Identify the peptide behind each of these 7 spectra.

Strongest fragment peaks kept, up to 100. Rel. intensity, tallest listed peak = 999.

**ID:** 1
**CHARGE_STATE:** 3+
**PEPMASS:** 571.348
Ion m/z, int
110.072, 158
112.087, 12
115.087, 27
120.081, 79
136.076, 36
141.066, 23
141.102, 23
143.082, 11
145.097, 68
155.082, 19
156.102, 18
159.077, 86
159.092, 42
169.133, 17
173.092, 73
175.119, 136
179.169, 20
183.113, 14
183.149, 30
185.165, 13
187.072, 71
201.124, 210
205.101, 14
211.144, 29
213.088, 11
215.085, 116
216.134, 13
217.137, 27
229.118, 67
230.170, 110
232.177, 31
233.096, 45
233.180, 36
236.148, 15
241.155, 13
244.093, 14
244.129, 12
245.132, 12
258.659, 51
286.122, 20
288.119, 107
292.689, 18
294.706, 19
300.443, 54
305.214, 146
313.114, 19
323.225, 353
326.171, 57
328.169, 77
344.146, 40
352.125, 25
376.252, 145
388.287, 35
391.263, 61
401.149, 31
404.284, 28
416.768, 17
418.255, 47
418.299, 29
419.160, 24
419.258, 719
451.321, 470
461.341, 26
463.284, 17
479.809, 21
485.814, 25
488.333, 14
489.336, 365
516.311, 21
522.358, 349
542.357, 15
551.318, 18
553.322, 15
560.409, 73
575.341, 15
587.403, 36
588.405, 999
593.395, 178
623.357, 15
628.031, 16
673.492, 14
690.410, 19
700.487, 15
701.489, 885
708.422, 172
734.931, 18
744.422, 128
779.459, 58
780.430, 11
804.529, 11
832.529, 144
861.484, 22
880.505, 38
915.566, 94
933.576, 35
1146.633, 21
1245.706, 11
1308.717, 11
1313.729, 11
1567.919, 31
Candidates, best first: {"(tmtpro)-ALVLMTADAAK(tmtpro)": 0.99}
Labelled peaks:
m/z 451.321: y1
m/z 522.358: y2
m/z 593.395: y3
m/z 708.422: y4
m/z 779.459: y5
m/z 880.505: y6
m/z 376.252: b1
m/z 489.336: b2
m/z 588.405: b3
m/z 701.489: b4
m/z 832.529: b5
m/z 933.576: b6
m/z 690.410: y4-H2O
m/z 915.566: b6-H2O
m/z 461.341: a2
m/z 560.409: a3
m/z 673.492: a4
m/z 804.529: a5
m/z 115.087: int. AA-CO
m/z 143.082: int. AA
m/z 145.097: int. TA-CO
m/z 155.082: int. TA-H2O
m/z 159.077: int. AD-CO
m/z 173.092: int. TA
m/z 187.072: int. AD
m/z 205.101: int. MT-CO
m/z 215.085: int. MT-H2O
m/z 217.137: int. LM-CO
m/z 233.096: int. MT
m/z 245.132: int. LM
m/z 288.119: int. TAD
m/z 419.160: int. MTAD
m/z 305.214: whole tag

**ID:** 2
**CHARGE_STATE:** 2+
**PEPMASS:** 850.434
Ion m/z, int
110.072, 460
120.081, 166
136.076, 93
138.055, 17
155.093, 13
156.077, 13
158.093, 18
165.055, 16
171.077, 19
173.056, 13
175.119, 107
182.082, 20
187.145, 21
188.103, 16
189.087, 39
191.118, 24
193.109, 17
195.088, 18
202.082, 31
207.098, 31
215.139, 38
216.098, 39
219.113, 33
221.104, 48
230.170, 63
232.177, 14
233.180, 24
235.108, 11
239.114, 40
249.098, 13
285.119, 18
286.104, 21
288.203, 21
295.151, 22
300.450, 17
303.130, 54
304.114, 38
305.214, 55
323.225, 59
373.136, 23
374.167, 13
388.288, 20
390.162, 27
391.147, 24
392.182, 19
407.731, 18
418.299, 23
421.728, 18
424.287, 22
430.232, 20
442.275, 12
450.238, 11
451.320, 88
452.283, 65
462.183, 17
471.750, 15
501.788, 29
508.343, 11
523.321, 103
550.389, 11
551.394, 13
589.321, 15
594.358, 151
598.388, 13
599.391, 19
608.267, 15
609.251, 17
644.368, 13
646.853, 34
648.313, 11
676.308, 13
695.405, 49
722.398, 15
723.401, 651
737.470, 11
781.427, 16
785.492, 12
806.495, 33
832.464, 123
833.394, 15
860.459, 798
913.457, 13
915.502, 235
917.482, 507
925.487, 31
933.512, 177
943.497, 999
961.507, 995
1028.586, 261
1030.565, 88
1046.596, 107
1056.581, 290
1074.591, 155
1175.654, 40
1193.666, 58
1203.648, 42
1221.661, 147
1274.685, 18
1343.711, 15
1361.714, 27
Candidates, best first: {"(tmtpro)-FAAEHTIFASNTS": 0.99}
Labelled peaks:
m/z 207.098: y2
m/z 452.283: b1
m/z 523.321: b2
m/z 594.358: b3
m/z 723.401: b4
m/z 860.459: b5
m/z 961.507: b6
m/z 1074.591: b7
m/z 1221.661: b8
m/z 646.853: b9++
m/z 189.087: y2-H2O
m/z 303.130: y3-H2O
m/z 304.114: y3-NH3
m/z 390.162: y4-H2O
m/z 391.147: y4-NH3
m/z 462.183: y5-NH3
m/z 608.267: y6-H2O
m/z 609.251: y6-NH3
m/z 943.497: b6-H2O
m/z 1056.581: b7-H2O
m/z 1203.648: b8-H2O
m/z 1274.685: b9-H2O
m/z 1361.714: b10-H2O
m/z 424.287: a1
m/z 695.405: a4
m/z 832.464: a5
m/z 933.512: a6
m/z 1046.596: a7
m/z 1193.666: a8
m/z 187.145: int. TI-CO
m/z 188.103: int. NT-CO
m/z 191.118: int. FA-CO
m/z 202.082: int. SN
m/z 215.139: int. TI
m/z 216.098: int. NT
m/z 219.113: int. FA
m/z 221.104: int. HT-H2O
m/z 239.114: int. HT
m/z 374.167: int. ASNT
m/z 110.072: imm(H)
m/z 120.081: imm(F)
m/z 305.214: whole tag

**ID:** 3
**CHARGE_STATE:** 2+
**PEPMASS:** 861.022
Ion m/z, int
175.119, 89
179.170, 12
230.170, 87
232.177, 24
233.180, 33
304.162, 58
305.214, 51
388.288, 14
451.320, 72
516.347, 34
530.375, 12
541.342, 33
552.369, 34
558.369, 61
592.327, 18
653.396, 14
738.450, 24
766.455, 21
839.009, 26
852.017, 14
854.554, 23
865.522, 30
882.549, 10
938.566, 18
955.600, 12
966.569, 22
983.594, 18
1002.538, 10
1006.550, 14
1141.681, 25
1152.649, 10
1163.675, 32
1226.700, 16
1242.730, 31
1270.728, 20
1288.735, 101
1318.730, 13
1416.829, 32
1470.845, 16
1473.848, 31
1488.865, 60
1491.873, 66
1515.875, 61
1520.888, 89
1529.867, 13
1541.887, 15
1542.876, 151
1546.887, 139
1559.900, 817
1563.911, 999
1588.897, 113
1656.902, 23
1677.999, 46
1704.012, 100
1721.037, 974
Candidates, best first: {"(tmtpro)-PRPQVTWTK(tmtpro)": 0.90}
Labelled peaks:
m/z 451.320: y1
m/z 552.369: y2
m/z 738.450: y3
m/z 938.566: y5
m/z 1163.675: y7
m/z 558.369: b2
m/z 882.549: b5
m/z 983.594: b6
m/z 1270.728: b8
m/z 541.342: b2-NH3
m/z 766.455: b4-NH3
m/z 865.522: b5-NH3
m/z 966.569: b6-NH3
m/z 1152.649: b7-NH3
m/z 530.375: a2
m/z 854.554: a5
m/z 955.600: a6
m/z 1242.730: a8
m/z 852.017: p-H2O++
m/z 1721.037: p
m/z 305.214: whole tag

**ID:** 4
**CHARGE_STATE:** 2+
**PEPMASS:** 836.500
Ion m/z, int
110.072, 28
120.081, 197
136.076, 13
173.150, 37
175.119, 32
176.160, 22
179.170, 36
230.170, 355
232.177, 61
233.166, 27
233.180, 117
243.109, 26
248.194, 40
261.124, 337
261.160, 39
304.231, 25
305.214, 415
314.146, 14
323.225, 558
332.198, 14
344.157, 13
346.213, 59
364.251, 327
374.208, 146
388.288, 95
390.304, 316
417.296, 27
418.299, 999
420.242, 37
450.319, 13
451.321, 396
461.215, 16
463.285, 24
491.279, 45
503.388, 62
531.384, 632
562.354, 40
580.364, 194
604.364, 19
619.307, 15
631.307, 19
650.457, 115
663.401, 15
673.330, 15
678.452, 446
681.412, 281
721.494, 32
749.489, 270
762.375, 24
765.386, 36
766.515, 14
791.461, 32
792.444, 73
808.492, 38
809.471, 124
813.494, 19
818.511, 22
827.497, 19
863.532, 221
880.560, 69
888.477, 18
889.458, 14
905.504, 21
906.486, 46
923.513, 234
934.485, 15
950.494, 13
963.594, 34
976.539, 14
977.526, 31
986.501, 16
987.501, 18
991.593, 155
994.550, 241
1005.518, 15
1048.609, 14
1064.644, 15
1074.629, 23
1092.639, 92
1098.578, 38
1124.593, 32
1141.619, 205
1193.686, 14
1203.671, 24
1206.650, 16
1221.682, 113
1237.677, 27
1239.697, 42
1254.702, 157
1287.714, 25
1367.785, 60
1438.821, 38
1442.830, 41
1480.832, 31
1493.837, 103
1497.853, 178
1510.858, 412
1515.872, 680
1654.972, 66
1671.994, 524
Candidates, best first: {"(tmtpro)-LLFANQTEK(tmtpro)": 0.99}
Labelled peaks:
m/z 451.321: y1
m/z 580.364: y2
m/z 681.412: y3
m/z 809.471: y4
m/z 923.513: y5
m/z 994.550: y6
m/z 1141.619: y7
m/z 1254.702: y8
m/z 418.299: b1
m/z 531.384: b2
m/z 678.452: b3
m/z 749.489: b4
m/z 863.532: b5
m/z 991.593: b6
m/z 1092.639: b7
m/z 1221.682: b8
m/z 562.354: y2-H2O
m/z 663.401: y3-H2O
m/z 791.461: y4-H2O
m/z 792.444: y4-NH3
m/z 905.504: y5-H2O
m/z 906.486: y5-NH3
m/z 976.539: y6-H2O
m/z 977.526: y6-NH3
m/z 1124.593: y7-NH3
m/z 1237.677: y8-NH3
m/z 1074.629: b7-H2O
m/z 1203.671: b8-H2O
m/z 390.304: a1
m/z 503.388: a2
m/z 650.457: a3
m/z 721.494: a4
m/z 963.594: a6
m/z 1064.644: a7
m/z 1193.686: a8
m/z 827.497: p-H2O++
m/z 1671.994: p
m/z 233.166: int. LF-CO
m/z 243.109: int. NQ
m/z 261.160: int. LF
m/z 314.146: int. ANQ
m/z 332.198: int. LFA
m/z 344.157: int. NQT
m/z 461.215: int. FANQ
m/z 120.081: imm(F)
m/z 305.214: whole tag

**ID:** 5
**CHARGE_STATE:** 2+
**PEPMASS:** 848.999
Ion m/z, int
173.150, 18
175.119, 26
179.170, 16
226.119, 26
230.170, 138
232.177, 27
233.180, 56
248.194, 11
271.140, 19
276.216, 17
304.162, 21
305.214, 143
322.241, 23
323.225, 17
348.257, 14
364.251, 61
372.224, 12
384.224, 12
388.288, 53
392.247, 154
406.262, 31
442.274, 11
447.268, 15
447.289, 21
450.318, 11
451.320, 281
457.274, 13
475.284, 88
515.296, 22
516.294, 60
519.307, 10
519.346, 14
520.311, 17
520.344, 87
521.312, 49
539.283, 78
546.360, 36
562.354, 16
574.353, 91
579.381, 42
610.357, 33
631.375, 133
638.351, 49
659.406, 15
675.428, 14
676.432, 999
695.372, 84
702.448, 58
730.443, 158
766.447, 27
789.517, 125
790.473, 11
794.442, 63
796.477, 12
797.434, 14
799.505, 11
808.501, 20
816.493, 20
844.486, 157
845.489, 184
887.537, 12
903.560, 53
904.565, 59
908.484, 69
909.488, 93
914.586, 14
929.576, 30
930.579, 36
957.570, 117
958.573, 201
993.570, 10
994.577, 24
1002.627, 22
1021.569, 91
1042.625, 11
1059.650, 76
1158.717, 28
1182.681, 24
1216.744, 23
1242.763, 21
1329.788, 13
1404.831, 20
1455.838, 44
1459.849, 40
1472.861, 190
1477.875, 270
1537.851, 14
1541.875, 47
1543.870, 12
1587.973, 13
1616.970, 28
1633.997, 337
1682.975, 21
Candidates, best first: {"(tmtpro)-SM(ox)VGVNLPQK(tmtpro)": 0.99}
Labelled peaks:
m/z 451.320: y1
m/z 579.381: y2
m/z 676.432: y3
m/z 789.517: y4
m/z 903.560: y5
m/z 1002.627: y6
m/z 1059.650: y7
m/z 1158.717: y8
m/z 392.247: b1
m/z 539.283: b2
m/z 638.351: b3
m/z 695.372: b4
m/z 794.442: b5
m/z 908.484: b6
m/z 1021.569: b7
m/z 562.354: y2-NH3
m/z 659.406: y3-NH3
m/z 1042.625: y7-NH3
m/z 475.284: b2-CH4SO
m/z 574.353: b3-CH4SO
m/z 631.375: b4-CH4SO
m/z 730.443: b5-CH4SO
m/z 844.486: b6-CH4SO
m/z 957.570: b7-CH4SO
m/z 1182.681: b9-CH4SO
m/z 364.251: a1
m/z 610.357: a3
m/z 766.447: a5
m/z 993.570: a7
m/z 271.140: int. GVN
m/z 384.224: int. GVNL
m/z 305.214: whole tag
m/z 904.565: y5 13C

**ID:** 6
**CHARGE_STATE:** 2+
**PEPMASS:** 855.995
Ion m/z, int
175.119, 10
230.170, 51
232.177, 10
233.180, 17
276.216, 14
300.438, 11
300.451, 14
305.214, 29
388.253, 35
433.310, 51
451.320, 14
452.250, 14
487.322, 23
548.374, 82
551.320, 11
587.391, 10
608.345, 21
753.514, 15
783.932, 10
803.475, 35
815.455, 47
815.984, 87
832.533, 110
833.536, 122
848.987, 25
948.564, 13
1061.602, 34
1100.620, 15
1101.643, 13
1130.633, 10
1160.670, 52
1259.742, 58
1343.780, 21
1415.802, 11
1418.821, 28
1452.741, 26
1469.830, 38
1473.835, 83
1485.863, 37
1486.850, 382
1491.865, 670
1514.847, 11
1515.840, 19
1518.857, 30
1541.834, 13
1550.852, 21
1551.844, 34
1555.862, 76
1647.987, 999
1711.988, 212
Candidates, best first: {"(tmtpro)-M(ox)VVNDAGRPK(tmtpro)": 0.85}
Labelled peaks:
m/z 451.320: y1
m/z 548.374: y2
m/z 832.533: y5
m/z 1061.602: y7
m/z 1160.670: y8
m/z 1259.742: y9
m/z 452.250: b1
m/z 551.320: b2
m/z 433.310: y1-H2O
m/z 487.322: b2-CH4SO
m/z 815.455: b5-CH4SO
m/z 305.214: whole tag

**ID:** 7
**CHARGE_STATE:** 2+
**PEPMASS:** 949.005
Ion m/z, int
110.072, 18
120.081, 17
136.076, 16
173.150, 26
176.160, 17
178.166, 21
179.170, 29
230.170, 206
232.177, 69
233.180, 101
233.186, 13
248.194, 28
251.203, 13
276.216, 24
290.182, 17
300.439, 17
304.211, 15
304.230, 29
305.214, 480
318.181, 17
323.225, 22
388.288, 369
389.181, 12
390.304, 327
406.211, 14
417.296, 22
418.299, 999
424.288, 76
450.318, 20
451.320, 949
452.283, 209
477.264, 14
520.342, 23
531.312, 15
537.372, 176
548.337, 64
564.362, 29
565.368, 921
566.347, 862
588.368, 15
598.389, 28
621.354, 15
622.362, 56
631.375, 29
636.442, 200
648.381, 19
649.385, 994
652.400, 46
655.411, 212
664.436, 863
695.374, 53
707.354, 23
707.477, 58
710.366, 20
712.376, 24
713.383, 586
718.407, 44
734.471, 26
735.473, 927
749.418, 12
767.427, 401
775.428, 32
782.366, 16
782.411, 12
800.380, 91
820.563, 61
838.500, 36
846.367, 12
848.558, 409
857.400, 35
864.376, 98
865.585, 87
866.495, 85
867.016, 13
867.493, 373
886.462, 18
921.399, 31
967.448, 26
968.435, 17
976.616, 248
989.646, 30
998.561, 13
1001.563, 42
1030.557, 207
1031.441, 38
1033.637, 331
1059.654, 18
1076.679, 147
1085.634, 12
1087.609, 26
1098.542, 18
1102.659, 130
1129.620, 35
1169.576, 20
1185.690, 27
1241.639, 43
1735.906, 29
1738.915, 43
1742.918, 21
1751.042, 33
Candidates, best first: {"(tmtpro)-LFVALQGC(triox)M(ox)DK(tmtpro)": 0.90}
Labelled peaks:
m/z 451.320: y1
m/z 566.347: y2
m/z 713.383: y3
m/z 864.376: y4
m/z 921.399: y5
m/z 418.299: b1
m/z 565.368: b2
m/z 664.436: b3
m/z 735.473: b4
m/z 848.558: b5
m/z 976.616: b6
m/z 1033.637: b7
m/z 548.337: y2-H2O
m/z 649.385: y3-CH4SO
m/z 695.374: y3-H2O
m/z 800.380: y4-CH4SO
m/z 846.367: y4-H2O
m/z 857.400: y5-CH4SO
m/z 1031.441: y6-H2O
m/z 1098.542: y7-CH4SO
m/z 1169.576: y8-CH4SO
m/z 390.304: a1
m/z 537.372: a2
m/z 636.442: a3
m/z 707.477: a4
m/z 820.563: a5
m/z 318.181: int. FVA
m/z 120.081: imm(F)
m/z 305.214: whole tag

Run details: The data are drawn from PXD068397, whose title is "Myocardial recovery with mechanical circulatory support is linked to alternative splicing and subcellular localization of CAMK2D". Source species: Homo sapiens. The study seeks molecular signatures of myocardial recovery (reverse remodeling) after left ventricular assist device support in heart failure. Paired pre- and post-LVAD myocardial samples from responders and non-responders, plus non-failing control hearts, were profiled by RNA-seq and TMT proteomics and phosphoproteomics, with follow-up in rodent cardiomyocytes and engineered heart tissues. Protein digestion was performed with trypsin. For these measurements the instrument was Q Exactive HF-X. The peak lists were processed by MaxQuant, which moves fragments of known charge to their 1+ m/z.